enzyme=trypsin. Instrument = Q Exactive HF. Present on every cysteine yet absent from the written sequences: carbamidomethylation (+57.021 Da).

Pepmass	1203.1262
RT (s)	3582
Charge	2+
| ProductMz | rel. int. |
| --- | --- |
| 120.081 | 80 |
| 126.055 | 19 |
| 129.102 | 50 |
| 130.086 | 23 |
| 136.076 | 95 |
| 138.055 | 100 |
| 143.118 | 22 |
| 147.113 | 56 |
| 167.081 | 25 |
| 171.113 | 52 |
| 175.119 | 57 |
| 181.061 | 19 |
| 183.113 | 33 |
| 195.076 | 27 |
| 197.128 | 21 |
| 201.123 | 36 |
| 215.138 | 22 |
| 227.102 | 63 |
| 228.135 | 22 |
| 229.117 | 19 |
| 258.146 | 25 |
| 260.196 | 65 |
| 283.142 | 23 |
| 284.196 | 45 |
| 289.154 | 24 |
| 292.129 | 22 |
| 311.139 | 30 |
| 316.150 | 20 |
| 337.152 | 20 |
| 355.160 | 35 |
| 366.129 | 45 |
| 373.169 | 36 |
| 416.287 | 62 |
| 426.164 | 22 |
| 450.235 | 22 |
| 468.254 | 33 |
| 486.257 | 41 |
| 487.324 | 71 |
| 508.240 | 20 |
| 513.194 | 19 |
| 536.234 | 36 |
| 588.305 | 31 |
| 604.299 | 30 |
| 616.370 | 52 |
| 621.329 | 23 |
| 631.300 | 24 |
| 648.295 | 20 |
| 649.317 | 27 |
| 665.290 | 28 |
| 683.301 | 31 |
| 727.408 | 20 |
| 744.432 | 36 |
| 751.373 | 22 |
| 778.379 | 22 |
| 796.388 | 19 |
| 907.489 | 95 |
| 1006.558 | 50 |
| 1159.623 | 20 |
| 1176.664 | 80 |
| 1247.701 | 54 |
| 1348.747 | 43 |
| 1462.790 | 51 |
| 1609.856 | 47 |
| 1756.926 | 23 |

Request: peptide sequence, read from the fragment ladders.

The precursor appears at m/z 1203.1262 with charge 2+; its neutral mass is 2404.238 Da.

The y-ion series, read from the C-terminus, with a start of 19.018 (water plus a proton):
y1 147.113: +128.095 = K
y2 260.196: +113.083 = L/I
y? 416.287: +156.091 = maybe R, or G + V; order not shown
y? 487.324: +71.037 = A
y? 616.370: +129.046 = E
y? 744.432: +128.062 = Q
y? 907.489: +163.057 = Y
y? 1006.558: +99.069 = V
y? 1176.664: +170.106 = maybe A + V, or G + L/I; order not shown
y? 1247.701: +71.037 = A
y? 1348.747: +101.046 = T
y? 1462.790: +114.043 = N
y? 1609.856: +147.066 = F
y? 1756.926: +147.070 = F
From the last y ion to the whole peptide (MH+): 648.32 = a gap (residues unknown)

b series, N-terminal residue first, counted from a proton (1.007):
b2 171.113: +170.106 = maybe A + V, or G + L/I; order not shown
b3 284.196: +113.083 = L/I
b5 486.257: +202.061 = maybe A + M, or D + S; order not shown
b6 649.317: +163.060 = Y
b7 796.388: +147.071 = F

From these steps alone: <gap 170.106>L<gap 202.061>YFFNTA<gap 170.106>VYQEA<gap 156.091>LK. Each L may be isoleucine.

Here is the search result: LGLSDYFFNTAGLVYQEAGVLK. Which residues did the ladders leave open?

The gap of 170.106 is LG, calculated 170.106.
The gap of 202.061 is SD, calculated 202.059.
The gap of 170.106 is GL, calculated 170.106.
The gap of 156.091 is GV, calculated 156.090.
The peptide's calculated mass is 2404.231 Da.

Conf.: 99%
Ion assignments: immonium F at 120.081, y1-H2O at 129.102, y1-NH3 at 130.086, immonium Y at 136.076, a2 at 143.118, y1 at 147.113, b2 at 171.113, int(LS-H2O) at 183.113, int(LS) at 201.123, int(AGV) at 228.135, int(GLS) at 258.146, y2 at 260.196, int(YF-CO) at 283.142, b3 at 284.196, int(YQ) at 292.129, int(YF) at 311.139, int(LSD) at 316.150, int(SDY) at 366.129, int(GLSD) at 373.169, y4 at 416.287, int(DYF) at 426.164, b5 at 486.257, y5 at 487.324, y6 at 616.370, a6 at 621.329, b6 at 649.317, y7 at 744.432, b7-H2O at 778.379, b7 at 796.388, y8 at 907.489, y9 at 1006.558, y11 at 1176.664, y12 at 1247.701, y13 at 1348.747, y14 at 1462.790, y15 at 1609.856, y16 at 1756.926